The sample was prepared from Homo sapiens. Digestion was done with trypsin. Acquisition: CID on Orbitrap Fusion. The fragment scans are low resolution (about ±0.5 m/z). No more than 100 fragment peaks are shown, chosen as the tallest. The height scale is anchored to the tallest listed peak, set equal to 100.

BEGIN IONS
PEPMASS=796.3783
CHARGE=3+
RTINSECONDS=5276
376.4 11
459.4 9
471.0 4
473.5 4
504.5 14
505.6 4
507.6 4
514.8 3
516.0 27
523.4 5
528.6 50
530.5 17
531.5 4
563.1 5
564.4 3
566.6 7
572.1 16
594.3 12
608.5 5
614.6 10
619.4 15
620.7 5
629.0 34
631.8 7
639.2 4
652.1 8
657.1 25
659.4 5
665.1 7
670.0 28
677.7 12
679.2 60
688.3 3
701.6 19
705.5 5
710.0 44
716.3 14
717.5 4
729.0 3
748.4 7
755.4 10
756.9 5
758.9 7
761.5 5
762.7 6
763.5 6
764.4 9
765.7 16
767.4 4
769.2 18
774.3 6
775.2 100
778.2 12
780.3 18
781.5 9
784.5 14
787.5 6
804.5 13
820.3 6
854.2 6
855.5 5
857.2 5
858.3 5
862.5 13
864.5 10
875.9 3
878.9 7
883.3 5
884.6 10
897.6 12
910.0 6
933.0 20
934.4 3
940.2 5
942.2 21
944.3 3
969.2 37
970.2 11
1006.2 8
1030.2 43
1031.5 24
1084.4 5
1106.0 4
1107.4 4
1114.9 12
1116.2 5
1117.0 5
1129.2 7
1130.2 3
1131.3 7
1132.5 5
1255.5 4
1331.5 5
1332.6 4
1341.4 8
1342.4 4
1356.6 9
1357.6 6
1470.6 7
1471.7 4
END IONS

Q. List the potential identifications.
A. [TMT6plex]-SGYAFVDC[Carbamidomethyl]PDEHWAM[Oxidation]K[TMT6plex] [0.99]

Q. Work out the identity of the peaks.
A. 376.4: y1, 459.4: y5²⁺, 523.4: y2, 594.3: y3, 608.5: b4, 710.0: y9²⁺, 755.4: b5, 767.4: y10²⁺, 780.3: y4, 804.5: b12²⁺, 897.6: b13²⁺, 933.0: b14²⁺, 969.2: b7, 970.2: b7+i, 1006.2: b15²⁺, 1341.4: b10, 1342.4: b10+i, 1470.6: b11, 1471.7: b11+i

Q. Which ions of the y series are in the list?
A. y1, y2, y3, y4, y5, y9 and y10.

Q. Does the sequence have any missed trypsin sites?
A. Missed sites: 0.

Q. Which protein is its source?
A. Insulin-like growth factor 2 mRNA-binding protein 1 (IGF2BP1, Q9NZI8), residues 37 to 52.